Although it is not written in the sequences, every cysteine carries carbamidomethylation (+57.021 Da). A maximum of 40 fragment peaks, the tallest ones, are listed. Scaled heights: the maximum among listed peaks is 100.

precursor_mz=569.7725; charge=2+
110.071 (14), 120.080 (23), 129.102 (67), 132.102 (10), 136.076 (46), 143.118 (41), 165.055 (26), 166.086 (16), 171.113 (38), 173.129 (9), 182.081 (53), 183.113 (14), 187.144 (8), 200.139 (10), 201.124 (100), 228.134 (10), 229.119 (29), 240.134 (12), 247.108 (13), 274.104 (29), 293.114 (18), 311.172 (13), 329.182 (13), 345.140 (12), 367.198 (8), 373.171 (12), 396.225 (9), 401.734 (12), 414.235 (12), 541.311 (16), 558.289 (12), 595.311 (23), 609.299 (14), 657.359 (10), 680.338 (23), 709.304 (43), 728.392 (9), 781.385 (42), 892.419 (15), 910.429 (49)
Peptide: DLETAERAAY
How sure: almost certain, 99%
Other contenders: none in contention
Monoisotopic mass: 1137.5302 Da | Mass error: +0.2 ppm | Explained intensity: 40% | Backbone bonds with an ion: 5 of 9 | Protein: V-type proton ATPase 16 kDa proteolipid subunit c 2 (vha-2, C0HLB3) | Position in protein: 4-13
Annotation: imm Y at 136.08 | y1 at 182.08 | a2 at 201.12 | b2 at 229.12 | y5 at 609.30 | y6 at 680.34 | y7 at 781.39 | y8-H2O at 892.42 | y8 at 910.43

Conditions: Taxon: Caenorhabditis elegans. The sample: strain: syp-4::ha(ie29); gfp::cosa-1(meIs8); genotype: HA-tagged SYP-4, GFP-tagged COSA-1; material: meiotic nuclei from germline; time: young adult (48 hours after L1); medium: peptone-enriched nematode growth medium with E. coli OP50; treatment: bait: anti-HA antibody (SYP-4::HA); extract: anti-HA immunoprecipitation, in-gel digestion. Enzyme used for proteolysis: chymotrypsin.